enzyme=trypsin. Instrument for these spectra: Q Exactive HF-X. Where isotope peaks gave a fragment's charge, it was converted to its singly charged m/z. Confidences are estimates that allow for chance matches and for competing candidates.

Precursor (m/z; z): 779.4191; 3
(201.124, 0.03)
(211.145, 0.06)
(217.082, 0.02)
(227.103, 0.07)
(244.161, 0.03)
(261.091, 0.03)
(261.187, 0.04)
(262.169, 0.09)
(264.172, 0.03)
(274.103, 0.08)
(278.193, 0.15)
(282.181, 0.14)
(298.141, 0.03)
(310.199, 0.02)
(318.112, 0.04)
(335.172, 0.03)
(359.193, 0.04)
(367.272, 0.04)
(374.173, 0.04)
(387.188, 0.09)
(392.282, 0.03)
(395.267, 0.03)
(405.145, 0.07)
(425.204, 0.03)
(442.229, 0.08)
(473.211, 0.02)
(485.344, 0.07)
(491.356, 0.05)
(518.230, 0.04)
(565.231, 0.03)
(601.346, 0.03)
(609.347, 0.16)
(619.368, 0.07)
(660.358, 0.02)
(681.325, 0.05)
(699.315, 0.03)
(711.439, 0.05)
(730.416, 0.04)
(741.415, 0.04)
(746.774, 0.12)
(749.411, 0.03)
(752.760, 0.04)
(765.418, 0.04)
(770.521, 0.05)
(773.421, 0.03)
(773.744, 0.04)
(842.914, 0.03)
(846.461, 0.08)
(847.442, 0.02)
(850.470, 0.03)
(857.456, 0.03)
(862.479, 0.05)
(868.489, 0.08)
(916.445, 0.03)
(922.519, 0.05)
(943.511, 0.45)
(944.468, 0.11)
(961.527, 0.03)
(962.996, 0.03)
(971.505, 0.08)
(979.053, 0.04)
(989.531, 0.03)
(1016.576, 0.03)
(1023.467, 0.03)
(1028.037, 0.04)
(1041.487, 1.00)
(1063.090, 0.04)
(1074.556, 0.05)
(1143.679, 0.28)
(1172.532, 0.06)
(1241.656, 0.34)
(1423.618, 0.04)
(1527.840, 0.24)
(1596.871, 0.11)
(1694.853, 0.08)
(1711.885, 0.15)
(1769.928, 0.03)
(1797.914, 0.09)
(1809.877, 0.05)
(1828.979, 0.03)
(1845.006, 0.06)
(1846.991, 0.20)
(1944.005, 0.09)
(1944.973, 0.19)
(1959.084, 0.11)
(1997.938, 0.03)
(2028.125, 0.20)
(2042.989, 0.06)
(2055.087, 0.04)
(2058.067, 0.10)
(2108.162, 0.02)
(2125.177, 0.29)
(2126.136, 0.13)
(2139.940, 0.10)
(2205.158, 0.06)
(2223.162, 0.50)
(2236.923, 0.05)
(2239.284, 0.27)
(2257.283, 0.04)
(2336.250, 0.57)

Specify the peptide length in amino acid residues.
Residues: 19.

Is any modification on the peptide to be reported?
Yes, it is modified: a SILAC label on K5, phosphorylation on S7, a heavy SILAC label on R12 and a SILAC label on K19.

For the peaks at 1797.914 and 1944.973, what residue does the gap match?
Measured gap 147.059 versus residue mass 147.068: a match to phenylalanine (F).

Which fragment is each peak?
y3 +IQK[Label:2H(4)] at 392.282, y9^2 at 601.346, y12 +PTQ at 1527.840, y13 +S[Phospho] at 1694.853, y14 +D at 1809.877, y15^2 +K[Label:2H(4)] at 971.505, y16 +L at 2055.087, y16^2 at 1028.037, y17 +A at 2126.136, y18 +P at 2223.162, b2 +LP at 211.145, b3 +A at 282.181, b4 +L at 395.267, b14^2 at 842.914, b15 +L at 1797.914, b16 +F at 1944.973, b17 +I at 2058.067, y2-18 at 261.187, y2-17 at 262.169, y13-98 at 1596.871, y14-98 at 1711.885, y15-98^2 at 922.519, y15-17^2 at 962.996, y16-98^2 at 979.053, y17-98 at 2028.125, y18-98 at 2125.177, y18-18 at 2205.158, y18-98^2 at 1063.090, b3-18 at 264.172, b7-98 at 711.439, b15-98^2 at 850.470, b16-98 at 1846.991, a4 at 367.272, precursor-98^3 at 746.774, precursor-18^3 at 773.421, precursor-17^3 at 773.744, precursor at 2336.250

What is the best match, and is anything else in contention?
LPALK[Label:2H(4)]DS[Phospho]PTQER[Label:13C(6)]EELFIQK[Label:2H(4)] [0.95]